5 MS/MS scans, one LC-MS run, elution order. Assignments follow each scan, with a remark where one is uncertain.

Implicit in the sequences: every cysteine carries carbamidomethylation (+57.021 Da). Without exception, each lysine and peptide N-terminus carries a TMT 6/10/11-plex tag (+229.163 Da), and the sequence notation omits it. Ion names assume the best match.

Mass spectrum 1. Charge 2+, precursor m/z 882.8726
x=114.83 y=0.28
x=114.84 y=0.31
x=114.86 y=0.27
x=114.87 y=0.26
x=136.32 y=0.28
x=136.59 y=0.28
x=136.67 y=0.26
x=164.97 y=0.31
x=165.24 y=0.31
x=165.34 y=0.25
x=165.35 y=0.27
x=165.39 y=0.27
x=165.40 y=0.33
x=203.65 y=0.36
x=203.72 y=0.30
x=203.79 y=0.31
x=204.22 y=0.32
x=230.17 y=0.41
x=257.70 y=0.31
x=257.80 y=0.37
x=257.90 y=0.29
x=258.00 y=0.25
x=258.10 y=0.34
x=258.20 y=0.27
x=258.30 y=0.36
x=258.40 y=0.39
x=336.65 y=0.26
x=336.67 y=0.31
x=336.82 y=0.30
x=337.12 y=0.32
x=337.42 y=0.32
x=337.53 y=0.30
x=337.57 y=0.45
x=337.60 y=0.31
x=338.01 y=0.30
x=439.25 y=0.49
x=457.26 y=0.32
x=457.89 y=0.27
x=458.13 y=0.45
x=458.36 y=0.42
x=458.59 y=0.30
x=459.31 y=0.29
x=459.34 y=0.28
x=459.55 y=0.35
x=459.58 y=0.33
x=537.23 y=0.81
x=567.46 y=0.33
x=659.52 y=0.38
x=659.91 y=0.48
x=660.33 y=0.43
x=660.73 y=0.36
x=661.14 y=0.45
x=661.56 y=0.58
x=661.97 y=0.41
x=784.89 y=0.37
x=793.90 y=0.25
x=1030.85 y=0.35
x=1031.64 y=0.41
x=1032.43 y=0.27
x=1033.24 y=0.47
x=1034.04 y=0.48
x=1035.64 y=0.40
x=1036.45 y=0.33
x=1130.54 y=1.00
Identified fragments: no assignments
Possible identities: no peptide assigned
Precursor neutral mass: 1763.731 Da

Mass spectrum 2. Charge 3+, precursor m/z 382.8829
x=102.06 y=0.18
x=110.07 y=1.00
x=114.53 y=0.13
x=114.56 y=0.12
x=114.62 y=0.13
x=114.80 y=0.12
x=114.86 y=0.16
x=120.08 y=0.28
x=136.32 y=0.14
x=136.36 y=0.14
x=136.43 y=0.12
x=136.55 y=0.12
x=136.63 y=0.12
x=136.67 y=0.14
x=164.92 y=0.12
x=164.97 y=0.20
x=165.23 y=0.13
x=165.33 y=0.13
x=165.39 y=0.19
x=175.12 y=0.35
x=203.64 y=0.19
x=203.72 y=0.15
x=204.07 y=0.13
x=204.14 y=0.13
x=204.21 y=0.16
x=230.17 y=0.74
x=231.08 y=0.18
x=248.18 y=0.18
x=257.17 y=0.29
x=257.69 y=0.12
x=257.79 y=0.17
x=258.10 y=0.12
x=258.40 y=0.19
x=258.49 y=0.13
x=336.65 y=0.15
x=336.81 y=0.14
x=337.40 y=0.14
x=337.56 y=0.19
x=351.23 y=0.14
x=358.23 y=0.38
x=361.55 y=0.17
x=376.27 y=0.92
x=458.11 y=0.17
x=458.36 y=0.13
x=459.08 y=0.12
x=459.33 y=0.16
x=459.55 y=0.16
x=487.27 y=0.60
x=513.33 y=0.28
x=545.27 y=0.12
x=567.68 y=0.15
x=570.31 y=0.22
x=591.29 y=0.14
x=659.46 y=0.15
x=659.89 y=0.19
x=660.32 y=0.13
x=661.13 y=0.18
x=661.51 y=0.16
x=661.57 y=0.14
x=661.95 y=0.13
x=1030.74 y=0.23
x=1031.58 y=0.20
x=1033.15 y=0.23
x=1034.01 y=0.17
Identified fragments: no assignments
Possible identities: not identified
Precursor neutral mass: 1145.627 Da

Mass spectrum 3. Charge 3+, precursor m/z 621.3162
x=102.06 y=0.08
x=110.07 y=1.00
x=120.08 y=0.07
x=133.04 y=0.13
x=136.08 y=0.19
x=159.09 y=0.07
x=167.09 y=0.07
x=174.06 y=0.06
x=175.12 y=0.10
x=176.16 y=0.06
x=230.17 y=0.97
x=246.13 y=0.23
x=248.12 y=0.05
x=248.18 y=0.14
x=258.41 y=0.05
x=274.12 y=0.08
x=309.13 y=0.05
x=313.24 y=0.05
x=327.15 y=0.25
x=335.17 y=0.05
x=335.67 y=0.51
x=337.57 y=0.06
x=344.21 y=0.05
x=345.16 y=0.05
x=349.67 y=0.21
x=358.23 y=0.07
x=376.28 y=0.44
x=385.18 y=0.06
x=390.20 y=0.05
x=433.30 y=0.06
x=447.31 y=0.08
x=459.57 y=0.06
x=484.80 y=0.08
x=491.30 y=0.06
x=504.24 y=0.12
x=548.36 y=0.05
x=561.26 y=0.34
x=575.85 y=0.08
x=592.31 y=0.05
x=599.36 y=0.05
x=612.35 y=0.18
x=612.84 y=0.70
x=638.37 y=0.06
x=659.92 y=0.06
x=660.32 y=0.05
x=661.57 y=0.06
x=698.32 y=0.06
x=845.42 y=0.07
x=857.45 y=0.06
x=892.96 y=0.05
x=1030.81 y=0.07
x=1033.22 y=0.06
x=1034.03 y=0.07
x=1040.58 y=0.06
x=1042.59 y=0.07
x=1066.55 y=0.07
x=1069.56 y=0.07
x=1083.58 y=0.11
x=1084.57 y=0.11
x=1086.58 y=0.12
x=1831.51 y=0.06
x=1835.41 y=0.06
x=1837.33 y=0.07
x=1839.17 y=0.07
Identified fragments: no assignments
Possible identities: unidentified
Precursor neutral mass: 1860.927 Da

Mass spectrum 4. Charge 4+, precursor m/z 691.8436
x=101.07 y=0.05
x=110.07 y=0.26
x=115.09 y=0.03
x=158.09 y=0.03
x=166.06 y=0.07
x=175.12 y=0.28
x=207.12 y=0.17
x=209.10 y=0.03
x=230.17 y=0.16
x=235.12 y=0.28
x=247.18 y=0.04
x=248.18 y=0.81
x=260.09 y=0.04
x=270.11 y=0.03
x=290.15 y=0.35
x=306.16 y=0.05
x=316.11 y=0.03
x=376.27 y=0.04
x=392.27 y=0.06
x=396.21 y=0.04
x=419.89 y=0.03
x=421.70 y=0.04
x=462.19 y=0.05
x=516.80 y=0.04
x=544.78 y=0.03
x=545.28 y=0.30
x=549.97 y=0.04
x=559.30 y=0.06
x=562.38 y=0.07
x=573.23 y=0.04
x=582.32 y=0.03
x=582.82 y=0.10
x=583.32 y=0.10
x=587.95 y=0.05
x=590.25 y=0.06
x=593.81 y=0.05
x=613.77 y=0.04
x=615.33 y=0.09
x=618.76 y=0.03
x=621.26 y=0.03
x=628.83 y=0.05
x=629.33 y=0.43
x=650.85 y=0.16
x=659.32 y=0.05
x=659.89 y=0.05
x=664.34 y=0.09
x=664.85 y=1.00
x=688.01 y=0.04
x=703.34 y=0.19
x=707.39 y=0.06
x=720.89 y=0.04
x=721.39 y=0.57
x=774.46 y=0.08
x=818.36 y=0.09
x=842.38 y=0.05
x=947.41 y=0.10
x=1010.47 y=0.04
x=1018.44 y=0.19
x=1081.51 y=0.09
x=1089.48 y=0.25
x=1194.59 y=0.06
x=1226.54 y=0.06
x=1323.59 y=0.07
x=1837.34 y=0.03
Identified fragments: no assignments
Possible identities: unknown
Precursor neutral mass: 2763.345 Da

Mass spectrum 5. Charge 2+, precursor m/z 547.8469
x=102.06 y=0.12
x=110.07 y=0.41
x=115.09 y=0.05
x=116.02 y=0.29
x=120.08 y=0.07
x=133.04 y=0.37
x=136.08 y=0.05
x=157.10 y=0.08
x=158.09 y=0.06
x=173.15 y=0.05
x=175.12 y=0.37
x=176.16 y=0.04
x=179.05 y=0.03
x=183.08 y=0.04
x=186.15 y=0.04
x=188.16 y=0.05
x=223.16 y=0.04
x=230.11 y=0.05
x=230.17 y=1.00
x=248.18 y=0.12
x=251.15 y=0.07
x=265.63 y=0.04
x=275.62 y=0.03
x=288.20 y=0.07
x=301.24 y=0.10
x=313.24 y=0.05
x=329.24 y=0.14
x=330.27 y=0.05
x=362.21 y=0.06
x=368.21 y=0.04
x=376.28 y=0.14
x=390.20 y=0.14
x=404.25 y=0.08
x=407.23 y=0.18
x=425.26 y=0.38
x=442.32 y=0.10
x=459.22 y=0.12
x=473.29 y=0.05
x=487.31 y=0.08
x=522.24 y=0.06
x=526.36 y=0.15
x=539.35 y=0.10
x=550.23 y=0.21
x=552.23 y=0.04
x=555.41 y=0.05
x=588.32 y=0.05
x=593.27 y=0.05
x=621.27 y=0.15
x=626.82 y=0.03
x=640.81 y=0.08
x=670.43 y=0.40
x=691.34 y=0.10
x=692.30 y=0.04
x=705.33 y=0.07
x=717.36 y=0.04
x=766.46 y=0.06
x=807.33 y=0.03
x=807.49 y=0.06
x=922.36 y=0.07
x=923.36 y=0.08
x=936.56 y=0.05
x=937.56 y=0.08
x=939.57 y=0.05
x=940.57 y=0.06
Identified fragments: no assignments
Possible identities: unassigned
Precursor neutral mass: 1093.679 Da

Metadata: The sample analysed here came from Mus musculus. Sample details: material: primary lung fibroblasts; tmt channels: control, hypoosmotic, hyperosmotic, low temperature, high temperature (duplicates) mixed in one run. The peptides come from proteins digested with trypsin. Precursors were fragmented using HCD; instrument: Q Exactive.